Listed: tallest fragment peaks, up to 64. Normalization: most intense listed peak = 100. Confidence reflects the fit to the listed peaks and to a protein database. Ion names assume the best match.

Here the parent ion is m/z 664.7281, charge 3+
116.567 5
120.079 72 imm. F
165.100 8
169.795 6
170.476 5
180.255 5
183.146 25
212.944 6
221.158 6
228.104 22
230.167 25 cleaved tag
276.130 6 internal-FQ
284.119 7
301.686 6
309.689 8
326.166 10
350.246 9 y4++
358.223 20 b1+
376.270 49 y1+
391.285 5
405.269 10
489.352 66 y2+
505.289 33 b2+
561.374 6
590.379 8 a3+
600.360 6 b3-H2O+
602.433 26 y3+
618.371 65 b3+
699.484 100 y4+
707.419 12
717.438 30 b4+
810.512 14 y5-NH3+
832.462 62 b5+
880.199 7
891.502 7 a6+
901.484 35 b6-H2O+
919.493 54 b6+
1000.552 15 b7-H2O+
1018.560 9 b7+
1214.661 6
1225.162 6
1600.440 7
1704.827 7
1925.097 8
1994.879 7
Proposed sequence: (+229.16)-QFLVDSVFQPILK(+229.16)
How sure: 99%
Mods: a TMT 6/10/11-plex tag on the N-terminus and a TMT 6/10/11-plex tag on K13 | Monoisotopic mass: 1991.1861 Da | Error: -11.9 ppm | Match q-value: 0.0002 | Taxon: Mus musculus | Measured neutral mass: 1991.162 Da

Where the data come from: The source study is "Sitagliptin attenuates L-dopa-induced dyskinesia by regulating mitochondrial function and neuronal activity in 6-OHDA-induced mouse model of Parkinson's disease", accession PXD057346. Biological source: Mus musculus. The sample: run type: fraction series; material: striatum; mixed conditions: vehicle + L-dopa and sitagliptin + L-dopa; fraction: fraction 07. Enzymatic digestion was performed using trypsin. Spectra were acquired by HCD fragmentation; the instrument was Orbitrap Exploris 240.